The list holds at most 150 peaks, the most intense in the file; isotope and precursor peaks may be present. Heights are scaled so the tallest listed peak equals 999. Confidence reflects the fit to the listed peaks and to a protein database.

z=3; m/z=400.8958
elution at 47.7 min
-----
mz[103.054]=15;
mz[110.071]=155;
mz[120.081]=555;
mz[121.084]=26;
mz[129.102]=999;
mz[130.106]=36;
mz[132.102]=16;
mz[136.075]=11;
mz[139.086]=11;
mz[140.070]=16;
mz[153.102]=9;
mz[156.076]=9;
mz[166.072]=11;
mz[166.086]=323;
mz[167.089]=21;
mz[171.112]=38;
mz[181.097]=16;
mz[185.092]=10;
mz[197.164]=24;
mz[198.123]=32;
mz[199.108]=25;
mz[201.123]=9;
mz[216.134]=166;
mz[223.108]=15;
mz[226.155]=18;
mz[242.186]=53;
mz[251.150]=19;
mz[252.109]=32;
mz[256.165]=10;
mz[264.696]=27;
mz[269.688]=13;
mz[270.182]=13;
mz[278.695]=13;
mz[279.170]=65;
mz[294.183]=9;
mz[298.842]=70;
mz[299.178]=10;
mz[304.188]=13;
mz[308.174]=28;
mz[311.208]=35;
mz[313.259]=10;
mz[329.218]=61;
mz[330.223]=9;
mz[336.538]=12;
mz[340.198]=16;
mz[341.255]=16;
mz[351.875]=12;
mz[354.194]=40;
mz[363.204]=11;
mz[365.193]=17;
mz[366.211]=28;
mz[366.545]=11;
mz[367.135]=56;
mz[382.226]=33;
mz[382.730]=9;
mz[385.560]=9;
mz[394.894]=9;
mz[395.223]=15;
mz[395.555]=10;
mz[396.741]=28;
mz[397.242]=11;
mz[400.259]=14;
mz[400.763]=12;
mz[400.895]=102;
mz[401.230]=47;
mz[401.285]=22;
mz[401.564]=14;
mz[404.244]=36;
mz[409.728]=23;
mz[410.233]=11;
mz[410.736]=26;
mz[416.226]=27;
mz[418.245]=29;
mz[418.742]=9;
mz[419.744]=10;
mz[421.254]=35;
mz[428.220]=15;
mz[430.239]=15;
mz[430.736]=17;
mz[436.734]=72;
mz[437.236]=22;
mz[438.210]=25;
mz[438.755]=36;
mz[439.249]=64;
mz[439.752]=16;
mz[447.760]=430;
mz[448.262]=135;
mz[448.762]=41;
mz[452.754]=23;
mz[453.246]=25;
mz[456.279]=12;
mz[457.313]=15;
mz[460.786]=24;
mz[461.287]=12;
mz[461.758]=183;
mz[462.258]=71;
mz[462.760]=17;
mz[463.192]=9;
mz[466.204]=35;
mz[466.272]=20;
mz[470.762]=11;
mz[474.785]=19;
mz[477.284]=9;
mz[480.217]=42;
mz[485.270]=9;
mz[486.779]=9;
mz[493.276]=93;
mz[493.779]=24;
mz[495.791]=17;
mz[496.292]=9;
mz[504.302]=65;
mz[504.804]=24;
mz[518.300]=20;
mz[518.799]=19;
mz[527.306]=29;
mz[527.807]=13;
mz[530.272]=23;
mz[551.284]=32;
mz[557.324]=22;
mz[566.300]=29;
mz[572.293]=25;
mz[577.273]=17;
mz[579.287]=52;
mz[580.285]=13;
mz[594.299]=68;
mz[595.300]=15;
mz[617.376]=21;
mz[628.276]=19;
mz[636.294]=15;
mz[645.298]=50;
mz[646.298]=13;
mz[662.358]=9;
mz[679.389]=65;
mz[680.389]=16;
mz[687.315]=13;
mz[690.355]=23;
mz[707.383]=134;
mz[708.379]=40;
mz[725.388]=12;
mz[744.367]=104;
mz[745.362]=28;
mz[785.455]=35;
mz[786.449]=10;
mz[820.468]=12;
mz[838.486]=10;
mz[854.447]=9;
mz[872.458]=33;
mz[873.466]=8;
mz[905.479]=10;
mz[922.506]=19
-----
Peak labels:
166.086  y1
279.170  y2
416.226  y3
530.272  y4
645.298  y5
744.367  y6
872.458  y7
436.734  y7(2+)
493.276  y8(2+)
557.324  y9(2+)
216.134  b2
329.218  b3
457.313  b4
278.695  b5(2+)
785.455  b7
922.506  b8
461.758  b8(2+)
518.300  b9(2+)
628.276  y5-NH3
854.447  y7-H2O
428.220  y7-NH3(2+)
198.123  b2-H2O
199.108  b2-NH3
311.208  b3-H2O
269.688  b5-H2O(2+)
270.182  b5-NH3(2+)
905.479  b8-NH3
452.754  b8-H2O(2+)
453.246  b8-NH3(2+)
394.894  precursor-H2O(3+)
395.223  precursor-NH3(3+)
400.895  precursor(3+)
242.186  int. KI
251.150  int. HL
252.109  int. NH
341.255  int. IKV
365.193  int. NHL
367.135  int. DNH
456.279  int. IKVD
466.204  int. VDNH
480.217  int. DNHL
110.071  imm H
120.081  imm F
121.084  imm F isotope
167.089  y1 isotope
330.223  b3 isotope
395.555  precursor-NH3(3+) isotope
401.230  precursor(3+) isotope
401.564  precursor(3+) 2nd isotope
437.236  y7(2+) isotope
462.258  b8(2+) isotope
462.760  b8(2+) 2nd isotope
493.779  y8(2+) isotope
518.799  b9(2+) isotope
646.298  y5 isotope
873.466  y7 isotope
Top candidate: SKIKVDNHLF [0.99]
Elemental formula: C55H89N15O15
Monoisotopic mass: 1199.6663 Da
Mass error: -0.6 ppm
Bonds covered: 9 of 9
Order not shown by the fragments: none

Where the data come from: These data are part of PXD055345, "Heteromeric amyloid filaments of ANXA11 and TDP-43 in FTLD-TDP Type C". Organism of origin: Homo sapiens. Experimental condition: material: prefrontal cortex, sarkosyl-insoluble filament extract; clinical group: FTLD-TDP type C; extract: sarkosyl-insoluble, chymotrypsin digest; fraction: 3. The digest was prepared with chymotrypsin. Setup: Q Exactive Plus, HCD.